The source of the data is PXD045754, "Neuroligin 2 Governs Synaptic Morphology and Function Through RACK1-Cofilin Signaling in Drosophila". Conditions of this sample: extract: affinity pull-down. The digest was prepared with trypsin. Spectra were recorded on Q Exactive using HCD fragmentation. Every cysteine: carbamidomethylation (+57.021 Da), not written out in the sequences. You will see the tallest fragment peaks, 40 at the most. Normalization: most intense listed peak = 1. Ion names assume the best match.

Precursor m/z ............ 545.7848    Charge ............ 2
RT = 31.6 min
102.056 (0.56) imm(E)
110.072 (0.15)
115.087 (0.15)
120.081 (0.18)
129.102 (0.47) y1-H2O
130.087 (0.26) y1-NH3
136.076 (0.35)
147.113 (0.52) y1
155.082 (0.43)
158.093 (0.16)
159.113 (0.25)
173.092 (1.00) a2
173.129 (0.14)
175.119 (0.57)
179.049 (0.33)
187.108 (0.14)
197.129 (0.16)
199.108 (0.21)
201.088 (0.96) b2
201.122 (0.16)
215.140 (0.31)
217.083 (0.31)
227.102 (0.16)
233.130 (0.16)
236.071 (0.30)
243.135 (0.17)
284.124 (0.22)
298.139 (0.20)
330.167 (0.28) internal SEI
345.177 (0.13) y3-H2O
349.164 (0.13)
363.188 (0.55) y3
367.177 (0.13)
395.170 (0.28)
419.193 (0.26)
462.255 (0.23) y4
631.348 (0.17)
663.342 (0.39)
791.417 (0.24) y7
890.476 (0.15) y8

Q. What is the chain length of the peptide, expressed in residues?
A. 10 residues.

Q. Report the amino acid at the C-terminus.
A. K, lysine.

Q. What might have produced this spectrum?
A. AEVSEIVSEK
Est. probability: 99%